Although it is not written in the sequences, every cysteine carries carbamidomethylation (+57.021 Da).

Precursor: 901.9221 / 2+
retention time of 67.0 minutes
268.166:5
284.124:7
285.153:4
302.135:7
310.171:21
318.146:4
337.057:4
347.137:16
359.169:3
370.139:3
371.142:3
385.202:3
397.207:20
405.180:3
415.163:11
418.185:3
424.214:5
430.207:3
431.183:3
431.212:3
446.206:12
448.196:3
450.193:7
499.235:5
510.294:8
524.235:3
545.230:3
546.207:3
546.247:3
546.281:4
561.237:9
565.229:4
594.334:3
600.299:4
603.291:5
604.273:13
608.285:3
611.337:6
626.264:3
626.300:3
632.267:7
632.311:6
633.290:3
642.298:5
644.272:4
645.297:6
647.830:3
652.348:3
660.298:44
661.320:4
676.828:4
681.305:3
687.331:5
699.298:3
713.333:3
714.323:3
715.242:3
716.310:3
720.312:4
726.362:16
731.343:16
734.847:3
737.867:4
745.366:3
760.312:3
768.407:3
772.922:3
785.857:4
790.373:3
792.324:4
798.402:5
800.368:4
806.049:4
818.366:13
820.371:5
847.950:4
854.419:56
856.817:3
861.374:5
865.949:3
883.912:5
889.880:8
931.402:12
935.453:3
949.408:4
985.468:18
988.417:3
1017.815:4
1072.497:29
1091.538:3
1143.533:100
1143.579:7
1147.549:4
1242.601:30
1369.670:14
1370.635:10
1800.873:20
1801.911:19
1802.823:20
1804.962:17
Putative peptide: DVSMQVASMGADTLSYK [very strong, 99%]
Chemical formula: C75H123N19O28S2; Bonds covered: 12 of 16; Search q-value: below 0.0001; Organism: Flavobacterium johnsoniae
Peaks accounted for: {"284.124": "b3-H2O", "302.135": "b3", "310.171": "y2", "318.146": "int(VSM)", "347.137": "int(SMQ)", "397.207": "y3", "415.163": "b4-H2O", "446.206": "int(VSMQ)", "510.294": "y4", "561.237": "b5", "611.337": "y5", "642.298": "b6-H2O", "660.298": "b6", "676.828": "y13-H2O 2+", "713.333": "b7-H2O", "714.323": "b7-NH3", "726.362": "y6", "731.343": "b7", "785.857": "y15-H2O 2+", "790.373": "a8", "800.368": "b8-H2O", "818.366": "b8", "854.419": "y8", "931.402": "b9-H2O", "949.408": "b9", "985.468": "y9", "988.417": "b10-H2O", "1072.497": "y10", "1143.533": "y11", "1242.601": "y12", "1370.635": "y13", "1802.823": "p"}

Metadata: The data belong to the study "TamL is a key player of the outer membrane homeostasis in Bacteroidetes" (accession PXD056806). Source species: Flavobacterium johnsoniae. Recorded for this sample: medium: CYE medium. For digestion, trypsin was used. Recorded on timsTOF Pro.